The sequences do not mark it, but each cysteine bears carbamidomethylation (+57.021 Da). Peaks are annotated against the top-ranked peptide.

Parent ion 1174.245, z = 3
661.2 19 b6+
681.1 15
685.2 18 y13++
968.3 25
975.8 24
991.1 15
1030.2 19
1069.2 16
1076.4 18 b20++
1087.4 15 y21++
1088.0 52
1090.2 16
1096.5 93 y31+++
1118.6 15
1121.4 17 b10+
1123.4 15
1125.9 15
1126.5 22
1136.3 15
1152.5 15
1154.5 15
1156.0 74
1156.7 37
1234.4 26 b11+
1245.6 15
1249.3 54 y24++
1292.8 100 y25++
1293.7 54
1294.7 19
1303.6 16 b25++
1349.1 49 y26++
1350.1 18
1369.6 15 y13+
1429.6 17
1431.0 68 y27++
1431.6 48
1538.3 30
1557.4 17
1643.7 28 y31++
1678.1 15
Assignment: AYPDTLYISPLIGPDTVSTM(+15.99)PDAAVEAFLDHGK (confidence 0.90)
Mods: oxidation on M20
Calculated mass: 3519.7120 Da
Bond coverage: 10 of 32
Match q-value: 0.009
Source protein: Transaldolase (KP509_30G056600, A0A8T2R3M2)
Location: 373-405
Species: Ceratopteris richardii
Order not fixed by the main ion series: A1-Y2, P3-L6, G13-M20, P21-V25, E26-K33

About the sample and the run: Species: Ceratopteris richardii. Recorded for this sample: run type: fraction series; material: frond extract; extract: native extract, size exclusion chromatography. The proteins underwent trypsin digestion. Tandem mass spectra were obtained on Orbitrap Fusion. Fragment tolerance: 0.5 m/z.